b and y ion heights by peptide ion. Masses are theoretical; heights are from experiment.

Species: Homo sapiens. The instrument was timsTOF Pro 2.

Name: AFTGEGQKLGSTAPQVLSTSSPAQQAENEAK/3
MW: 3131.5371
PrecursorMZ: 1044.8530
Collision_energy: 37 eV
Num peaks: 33
461.235 12 y4
506.225 45 b5
543.265 61 y10++
630.297 79 y12++
661.315 49 y6
724.337 71 y14++
737.370 100 b15++
786.904 77 b16++
789.374 55 y7
819.400 39 b8
830.413 61 y16++
843.446 44 b17++
886.963 37 b18++
917.432 45 y8
937.486 41 b19++
942.969 54 y18++
978.487 57 y19++
981.002 36 b20++
988.469 39 y9
989.505 22 b10
1024.518 63 b21++
1076.537 21 b11
1085.522 42 y10
1172.554 10 y11
1172.593 58 b24++
1236.622 30 b25++
1248.622 39 b13
1259.586 77 y12
1272.141 45 b26++
1336.662 40 b27++
1360.634 50 y13
1447.666 22 y14
1493.723 55 b30++

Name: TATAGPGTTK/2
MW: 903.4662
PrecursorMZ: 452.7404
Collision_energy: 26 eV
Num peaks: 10
274.140 12 b3
349.208 13 y3
402.198 12 b5
503.282 24 y5
560.304 84 y6
631.341 76 y7
657.320 12 b8
732.389 100 y8
758.368 9 b9
803.426 15 y9

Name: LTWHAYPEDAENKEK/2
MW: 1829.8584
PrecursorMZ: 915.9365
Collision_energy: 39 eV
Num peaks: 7
404.250 68 y3
609.314 83 b5
647.336 74 y5
718.373 12 y6
772.378 63 b6
1059.495 90 y9
1222.559 100 y10

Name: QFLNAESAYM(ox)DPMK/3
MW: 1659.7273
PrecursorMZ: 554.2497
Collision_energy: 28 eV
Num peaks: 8
276.134 87 b2
278.153 10 y2
375.206 63 y3
479.704 100 y8++
490.233 84 y4
574.298 99 b5
958.401 82 y8
1171.509 24 b10

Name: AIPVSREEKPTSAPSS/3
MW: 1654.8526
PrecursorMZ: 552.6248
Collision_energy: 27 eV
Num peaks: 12
290.135 18 y3
361.172 7 y4
638.312 23 y12++
646.304 15 y7
648.351 9 b12++
683.870 17 b13++
687.847 10 y13++
736.373 100 y14++
774.399 10 y8
775.912 21 b15++
882.468 6 b8
1010.563 12 b9

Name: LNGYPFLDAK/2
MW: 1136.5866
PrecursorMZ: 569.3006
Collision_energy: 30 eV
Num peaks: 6
446.261 12 y4
593.329 33 y5
690.382 100 y6
853.445 16 y7
910.467 7 y8
1024.510 5 y9

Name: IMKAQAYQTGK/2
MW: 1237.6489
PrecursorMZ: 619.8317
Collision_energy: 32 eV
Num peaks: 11
305.182 100 y3
373.227 14 b3
433.241 66 y4
444.264 60 b4
643.360 89 b6
667.341 70 y6
795.400 27 y7
806.423 30 b7
866.437 52 y8
934.482 25 b8
994.532 56 y9

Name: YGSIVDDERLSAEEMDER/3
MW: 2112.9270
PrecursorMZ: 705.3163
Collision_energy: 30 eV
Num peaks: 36
221.092 4 b2
304.162 11 y2
308.124 12 b3
419.188 4 y3
421.208 11 b4
440.179 6 y7++
483.695 6 y8++
518.241 13 b9++
520.277 8 b5
550.229 4 y4
574.783 7 b10++
618.288 12 y10++
618.299 9 b11++
635.304 6 b6
653.817 10 b12++
679.272 6 y5
682.809 41 y11++
718.339 9 b13++
740.323 14 y12++
750.330 11 b7
782.860 6 b14++
797.836 40 y13++
808.314 3 y6
847.370 100 y14++
848.380 8 b15++
879.351 8 y7
879.373 3 b8
903.912 19 y15++
905.894 13 b16++
947.428 54 y16++
966.383 4 y8
970.415 9 b17++
975.939 13 y17++
1035.474 6 b9
1079.467 6 y9
1235.590 4 b11

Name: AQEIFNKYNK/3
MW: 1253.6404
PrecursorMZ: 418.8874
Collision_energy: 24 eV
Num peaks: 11
261.156 28 y2
407.216 69 y6++
424.219 69 y3
463.758 100 y7++
497.753 83 b8++
528.280 74 y8++
552.314 56 y4
592.309 40 y9++
666.357 58 y5
813.425 85 y6
926.509 62 y7

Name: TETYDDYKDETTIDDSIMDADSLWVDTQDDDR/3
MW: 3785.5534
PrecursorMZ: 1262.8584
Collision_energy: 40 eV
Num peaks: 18
520.200 39 y4
575.244 70 y9++
648.258 90 y5
725.262 29 b6
749.306 51 y6
864.333 41 y7
891.368 100 y15++
963.401 46 y8
1048.939 83 y18++
1131.448 78 b9
1149.481 33 y9
1262.565 13 y10
1263.005 52 b22++
1319.547 63 b23++
1462.121 57 b25++
1462.586 42 b12
1519.635 53 b26++
1650.688 73 y14

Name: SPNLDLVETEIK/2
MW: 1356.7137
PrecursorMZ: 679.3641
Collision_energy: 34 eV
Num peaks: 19
260.197 18 y2
299.135 18 b3
389.239 23 y3
412.219 46 b4
490.287 29 y4
527.246 30 b5
619.330 46 y5
640.330 47 b6
718.398 54 y6
739.398 21 b7
831.482 53 y7
868.441 17 b8
946.509 100 y8
969.489 4 b9
1059.593 22 y9
1098.531 21 b10
1173.636 24 y10
1211.615 16 b11
1270.689 4 y11

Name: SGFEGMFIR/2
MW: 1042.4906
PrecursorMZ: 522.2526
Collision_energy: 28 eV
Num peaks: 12
288.203 7 y2
292.129 6 b3
421.172 7 b4
435.271 14 y3
478.193 8 b5
566.312 21 y4
609.234 8 b6
623.333 100 y5
752.376 29 y6
869.386 4 b8
899.444 16 y7
956.466 6 y8

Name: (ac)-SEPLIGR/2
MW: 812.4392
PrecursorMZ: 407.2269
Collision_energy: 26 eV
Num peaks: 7
232.140 55 y2
259.092 49 b2
345.224 74 y3
356.145 100 b3
458.309 27 y4
469.229 15 b4
555.361 58 y5

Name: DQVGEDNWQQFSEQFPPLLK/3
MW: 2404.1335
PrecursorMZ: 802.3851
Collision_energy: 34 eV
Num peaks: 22
244.093 11 b2
343.161 72 b3
400.183 67 b4
421.760 79 y7++
470.334 72 y4
529.225 86 b5
529.798 100 y9++
567.386 67 y5
644.252 91 b6
667.361 62 y11++
714.455 66 y6
731.390 50 y12++
758.295 99 b7
842.513 51 y7
944.374 100 b8
971.556 48 y8
1058.588 60 y9
1072.433 55 b9
1081.531 74 y18++
1200.492 11 b10
1205.656 47 y10
1333.715 22 y11